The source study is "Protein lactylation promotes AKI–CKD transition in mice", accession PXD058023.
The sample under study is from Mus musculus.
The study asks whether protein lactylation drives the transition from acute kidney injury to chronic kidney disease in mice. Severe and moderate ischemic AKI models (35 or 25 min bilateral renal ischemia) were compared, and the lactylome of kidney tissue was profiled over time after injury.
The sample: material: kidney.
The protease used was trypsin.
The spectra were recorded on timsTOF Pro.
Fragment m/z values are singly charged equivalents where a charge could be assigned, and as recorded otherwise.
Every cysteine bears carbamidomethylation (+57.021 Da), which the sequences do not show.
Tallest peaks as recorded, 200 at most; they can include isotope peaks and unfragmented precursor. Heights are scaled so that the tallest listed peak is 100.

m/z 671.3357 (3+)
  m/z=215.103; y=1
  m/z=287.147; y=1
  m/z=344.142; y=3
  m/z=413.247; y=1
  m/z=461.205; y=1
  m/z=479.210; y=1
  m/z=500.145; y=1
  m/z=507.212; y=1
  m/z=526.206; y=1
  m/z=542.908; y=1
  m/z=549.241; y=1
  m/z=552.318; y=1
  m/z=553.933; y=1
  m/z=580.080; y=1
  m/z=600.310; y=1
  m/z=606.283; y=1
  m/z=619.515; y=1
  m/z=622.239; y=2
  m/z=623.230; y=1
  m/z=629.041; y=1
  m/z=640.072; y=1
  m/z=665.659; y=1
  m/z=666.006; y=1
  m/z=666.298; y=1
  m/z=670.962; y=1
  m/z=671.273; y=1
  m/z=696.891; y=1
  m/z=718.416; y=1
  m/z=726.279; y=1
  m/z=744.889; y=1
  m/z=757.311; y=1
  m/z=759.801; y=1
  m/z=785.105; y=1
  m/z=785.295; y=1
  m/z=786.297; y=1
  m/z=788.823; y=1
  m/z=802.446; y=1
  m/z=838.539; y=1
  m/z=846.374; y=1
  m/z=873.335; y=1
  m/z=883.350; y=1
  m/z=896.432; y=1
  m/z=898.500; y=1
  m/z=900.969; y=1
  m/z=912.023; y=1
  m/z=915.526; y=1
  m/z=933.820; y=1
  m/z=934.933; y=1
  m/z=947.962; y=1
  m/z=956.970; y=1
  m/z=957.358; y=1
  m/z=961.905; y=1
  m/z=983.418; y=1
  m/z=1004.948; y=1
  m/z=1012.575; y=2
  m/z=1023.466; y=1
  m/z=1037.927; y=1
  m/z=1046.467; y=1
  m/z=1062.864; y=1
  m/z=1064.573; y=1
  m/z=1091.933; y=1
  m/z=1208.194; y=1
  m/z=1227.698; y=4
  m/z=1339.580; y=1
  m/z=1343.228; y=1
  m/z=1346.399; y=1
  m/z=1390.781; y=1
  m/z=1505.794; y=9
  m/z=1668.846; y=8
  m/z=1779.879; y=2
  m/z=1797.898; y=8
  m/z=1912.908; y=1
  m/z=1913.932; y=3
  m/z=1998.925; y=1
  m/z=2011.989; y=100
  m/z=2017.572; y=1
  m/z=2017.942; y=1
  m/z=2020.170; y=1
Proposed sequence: VDEYDYSKPIQGQQK[hydroxyisobutyryl]K, possible
Peak assignments: b2 (215.103), b3 (344.142), a4 (479.210), b4 (507.212), b9(2+) (549.241), b5 (622.239), precursor-NH3(3+) (665.659), y12-NH3(2+) (744.889), b6 (785.295), y6 (802.446), y7-NH3 (898.500), y7 (915.526), y15-H2O(2+) (947.962), y15(2+) (956.970), y8 (1012.575), y10 (1227.698), y11 (1390.781), y12 (1505.794), y13 (1668.846), y14-H2O (1779.879), y14 (1797.898), y15 (1912.908), precursor (2011.989)